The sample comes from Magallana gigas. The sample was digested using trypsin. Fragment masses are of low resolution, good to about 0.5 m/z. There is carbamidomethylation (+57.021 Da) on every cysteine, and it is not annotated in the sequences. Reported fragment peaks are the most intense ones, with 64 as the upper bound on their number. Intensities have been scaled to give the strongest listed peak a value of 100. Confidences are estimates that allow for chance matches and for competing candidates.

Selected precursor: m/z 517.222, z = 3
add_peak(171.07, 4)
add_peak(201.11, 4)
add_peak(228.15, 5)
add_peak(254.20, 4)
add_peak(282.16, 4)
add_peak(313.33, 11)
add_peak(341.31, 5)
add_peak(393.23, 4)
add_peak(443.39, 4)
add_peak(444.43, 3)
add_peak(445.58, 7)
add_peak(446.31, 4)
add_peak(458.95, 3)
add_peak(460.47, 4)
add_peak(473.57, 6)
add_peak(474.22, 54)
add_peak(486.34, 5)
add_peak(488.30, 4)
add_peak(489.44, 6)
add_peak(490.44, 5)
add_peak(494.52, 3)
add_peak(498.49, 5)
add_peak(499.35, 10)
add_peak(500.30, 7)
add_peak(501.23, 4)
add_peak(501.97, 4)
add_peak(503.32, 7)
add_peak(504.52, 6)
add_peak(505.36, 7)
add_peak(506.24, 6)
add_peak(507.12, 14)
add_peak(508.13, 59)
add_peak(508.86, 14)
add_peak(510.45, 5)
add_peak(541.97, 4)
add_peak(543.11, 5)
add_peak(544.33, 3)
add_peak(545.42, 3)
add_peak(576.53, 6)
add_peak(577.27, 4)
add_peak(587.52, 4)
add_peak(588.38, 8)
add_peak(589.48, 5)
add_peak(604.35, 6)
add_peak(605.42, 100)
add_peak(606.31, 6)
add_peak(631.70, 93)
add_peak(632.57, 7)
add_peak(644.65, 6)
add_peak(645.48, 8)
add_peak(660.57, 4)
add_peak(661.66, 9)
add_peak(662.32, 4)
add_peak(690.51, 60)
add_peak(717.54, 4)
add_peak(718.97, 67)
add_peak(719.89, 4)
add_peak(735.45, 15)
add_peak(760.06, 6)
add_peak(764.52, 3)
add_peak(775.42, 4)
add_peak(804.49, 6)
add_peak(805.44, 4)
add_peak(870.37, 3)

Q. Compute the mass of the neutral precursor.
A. 1548.644 Da, which is the difference m/z − 1.00728 multiplied by 3.

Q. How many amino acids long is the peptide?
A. 14 residues.

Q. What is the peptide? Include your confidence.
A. LGGIGFDGCMDDHR
Confidence: confident

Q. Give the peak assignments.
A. 171.07 b2, 228.15 b3, 313.33 a4, 341.31 b4, 545.42 b6, 605.42 y10^2, 661.66 y11^2, 690.51 y12^2, 718.97 y13^2

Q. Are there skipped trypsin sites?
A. None present.

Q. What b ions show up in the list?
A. b2, b3, b4 and b6.